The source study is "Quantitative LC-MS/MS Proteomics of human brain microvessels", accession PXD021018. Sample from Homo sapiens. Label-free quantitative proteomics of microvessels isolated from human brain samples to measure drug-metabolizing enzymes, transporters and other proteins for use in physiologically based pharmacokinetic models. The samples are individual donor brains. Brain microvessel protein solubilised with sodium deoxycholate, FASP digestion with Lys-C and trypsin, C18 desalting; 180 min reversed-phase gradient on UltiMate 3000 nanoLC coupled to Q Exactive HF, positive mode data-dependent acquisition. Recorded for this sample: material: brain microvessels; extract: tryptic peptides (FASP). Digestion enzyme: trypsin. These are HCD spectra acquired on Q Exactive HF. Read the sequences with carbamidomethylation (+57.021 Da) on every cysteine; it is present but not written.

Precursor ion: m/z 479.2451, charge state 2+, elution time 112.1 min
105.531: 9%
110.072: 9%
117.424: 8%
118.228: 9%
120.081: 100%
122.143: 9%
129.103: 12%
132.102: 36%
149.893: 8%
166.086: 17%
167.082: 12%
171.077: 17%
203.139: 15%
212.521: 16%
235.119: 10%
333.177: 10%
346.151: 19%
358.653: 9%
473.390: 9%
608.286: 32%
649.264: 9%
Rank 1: HPEPFFAL, probability 98%
Modifications: none | Chemical formula: C48H64N10O11 | Error: +0.0 ppm | Share of listed intensity explained: 59% | Protein match: NAD-dependent protein deacetylase sirtuin-2 (SIRT2, Q8IXJ6) | Residues: 127-134 | Measured neutral mass: 956.476 Da | Termini: one end was not made by the enzyme
Interpreted peaks: imm(H) (110.072) | imm(F) (120.081) | y1 (132.102) | y2 (203.139) | b2 (235.119) | b3-H2O (346.151) | b5 (608.286)